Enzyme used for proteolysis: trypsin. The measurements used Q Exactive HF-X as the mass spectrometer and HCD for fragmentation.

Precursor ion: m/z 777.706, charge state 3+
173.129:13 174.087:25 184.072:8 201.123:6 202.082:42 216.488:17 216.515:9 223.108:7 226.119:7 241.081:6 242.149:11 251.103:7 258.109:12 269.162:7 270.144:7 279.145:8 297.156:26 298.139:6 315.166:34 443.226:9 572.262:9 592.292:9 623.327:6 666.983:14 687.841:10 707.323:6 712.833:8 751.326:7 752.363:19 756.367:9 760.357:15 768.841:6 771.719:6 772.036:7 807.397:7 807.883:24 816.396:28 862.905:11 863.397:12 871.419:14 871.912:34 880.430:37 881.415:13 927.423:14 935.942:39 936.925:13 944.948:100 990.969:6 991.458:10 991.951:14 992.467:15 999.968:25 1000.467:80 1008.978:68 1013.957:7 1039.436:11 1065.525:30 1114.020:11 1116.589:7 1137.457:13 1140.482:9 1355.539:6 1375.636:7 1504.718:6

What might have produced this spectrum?
NSLQEQQEEEEEARKNLEK
Reliability: 99%
Competing matches: none close

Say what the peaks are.
m/z 173.129: int. SL-CO
m/z 174.087: a2
m/z 184.072: b2-H2O
m/z 201.123: int. SL
m/z 202.082: b2
m/z 242.149: int. LQ
m/z 258.109: int. QE
m/z 297.156: b3-H2O
m/z 298.139: b3-NH3
m/z 315.166: b3
m/z 443.226: b4
m/z 572.262: b5
m/z 623.327: y10^2
m/z 687.841: y11^2
m/z 752.363: y12^2
m/z 772.036: prec-NH3^3
m/z 807.397: y13-H2O^2
m/z 807.883: y13-NH3^2
m/z 816.396: y13^2
m/z 871.419: y14-H2O^2
m/z 871.912: y14-NH3^2
m/z 880.430: y14^2
m/z 935.942: y15-H2O^2
m/z 944.948: y15^2
m/z 999.968: y16-H2O^2
m/z 1000.467: y16-NH3^2
m/z 1008.978: y16^2
m/z 1065.525: y17^2
m/z 1116.589: y9

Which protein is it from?
Myosin-10 (Myh10, Q61879), residues 1346 to 1364.

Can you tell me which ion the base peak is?
m/z 944.948 corresponds to y15^2, i.e. the last 15 residues (EQQEEEEEARKNLEK), charge 2+.